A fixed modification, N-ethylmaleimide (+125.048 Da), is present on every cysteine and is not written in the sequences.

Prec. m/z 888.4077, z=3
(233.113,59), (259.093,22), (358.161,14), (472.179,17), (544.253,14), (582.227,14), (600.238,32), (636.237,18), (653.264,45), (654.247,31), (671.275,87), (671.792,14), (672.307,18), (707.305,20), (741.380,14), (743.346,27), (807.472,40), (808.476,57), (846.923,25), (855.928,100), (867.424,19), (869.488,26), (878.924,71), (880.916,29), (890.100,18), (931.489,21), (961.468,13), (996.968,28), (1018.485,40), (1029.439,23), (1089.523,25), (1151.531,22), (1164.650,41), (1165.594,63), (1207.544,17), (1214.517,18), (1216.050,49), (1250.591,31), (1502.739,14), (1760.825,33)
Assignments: 233.11 -> y2; 358.16 -> internal VEE; 472.18 -> b6; 544.25 -> internal PNFGQ; 582.23 -> b7-H2O; 600.24 -> b7; 653.26 -> b8-H2O; 654.25 -> b8-NH3; 671.28 -> b8; 672.31 -> internal PNFGQQ; 996.97 -> y19^2; 1029.44 -> b11; 1151.53 -> b24^2; 1207.54 -> b25-NH3^2; 1214.52 -> b13; 1216.05 -> b25^2; 1250.59 -> y12
Top hit: GGGDGQQAPNFGQQAGGYKGPTVEEVD (very likely)
Modified residues: none; Formula: C112H167N33O43; Theoretical neutral mass: 2662.1896 Da; Precursor mass error: +4.4 ppm; Explained intensity: 41%; Bond coverage: 8 of 26; Protein's organism: Drosophila melanogaster; Observed mass: 2662.201 Da

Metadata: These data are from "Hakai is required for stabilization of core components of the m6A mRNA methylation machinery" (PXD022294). Sampled organism(s): Drosophila melanogaster. Conditions of this sample: strain: S2R+; material: cells; silac mix: Hakai knockdown (heavy) vs lacZ control knockdown (light), forward. Digest: trypsin. The peptide ions were fragmented by HCD; the mass spectrometer was Q Exactive Plus.